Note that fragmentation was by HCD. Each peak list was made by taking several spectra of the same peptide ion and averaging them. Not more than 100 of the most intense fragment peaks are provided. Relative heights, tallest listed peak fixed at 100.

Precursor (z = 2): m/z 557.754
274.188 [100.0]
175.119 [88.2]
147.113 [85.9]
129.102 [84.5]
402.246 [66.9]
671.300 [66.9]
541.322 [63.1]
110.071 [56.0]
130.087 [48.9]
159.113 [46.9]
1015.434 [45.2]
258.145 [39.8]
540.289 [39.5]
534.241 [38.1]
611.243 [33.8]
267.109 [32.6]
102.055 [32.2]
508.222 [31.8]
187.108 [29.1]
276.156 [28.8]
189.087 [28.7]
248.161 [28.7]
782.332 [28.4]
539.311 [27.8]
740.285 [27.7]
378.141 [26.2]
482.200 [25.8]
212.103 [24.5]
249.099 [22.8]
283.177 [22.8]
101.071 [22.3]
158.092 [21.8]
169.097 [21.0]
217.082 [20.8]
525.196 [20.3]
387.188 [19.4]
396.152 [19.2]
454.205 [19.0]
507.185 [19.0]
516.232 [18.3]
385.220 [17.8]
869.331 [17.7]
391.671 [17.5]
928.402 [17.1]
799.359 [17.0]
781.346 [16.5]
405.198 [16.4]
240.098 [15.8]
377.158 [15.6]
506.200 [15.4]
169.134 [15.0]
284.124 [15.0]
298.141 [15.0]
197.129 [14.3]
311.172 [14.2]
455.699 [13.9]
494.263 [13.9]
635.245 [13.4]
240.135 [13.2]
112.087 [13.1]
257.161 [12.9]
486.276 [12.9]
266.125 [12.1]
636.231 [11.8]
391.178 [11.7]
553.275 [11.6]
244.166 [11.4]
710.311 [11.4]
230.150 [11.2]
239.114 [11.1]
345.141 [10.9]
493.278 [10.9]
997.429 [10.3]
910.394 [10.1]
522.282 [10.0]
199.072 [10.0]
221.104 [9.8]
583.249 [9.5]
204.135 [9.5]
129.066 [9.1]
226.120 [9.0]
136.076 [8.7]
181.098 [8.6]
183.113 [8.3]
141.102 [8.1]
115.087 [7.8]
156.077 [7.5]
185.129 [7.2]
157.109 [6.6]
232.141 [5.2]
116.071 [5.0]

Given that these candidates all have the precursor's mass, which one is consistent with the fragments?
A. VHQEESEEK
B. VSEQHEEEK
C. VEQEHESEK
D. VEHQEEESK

B - VSEQHEEEK. b and y ions matched to peaks: 6 for A, 11 for B, 4 for C and 3 for D.

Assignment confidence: 99%
Peak assignments:
ion	m/z
imm Q	101.071
imm E	102.055
imm H	110.071
y1-18	129.102
y1-17	130.087
y1	147.113
a2	159.113
b2-18	169.097
b2	187.108
y2-18	258.145
y2	276.156
b3-18	298.141
int(SEQ)	345.141
int(HEE-18)	378.141
y3-18	387.188
y6-18^2	391.178
y6-17^2	391.671
int(HEE)	396.152
y3	405.198
y7-18^2	455.699
int(SEQH)	482.200
y8^2	508.222
y4-18	516.232
int(HEEE)	525.196
y4	534.241
y5	671.300
b6	710.311
y6-18	781.346
y6-17	782.332
y6	799.359
y7-18	910.394
y7	928.402
y8-18	997.429
y8	1015.434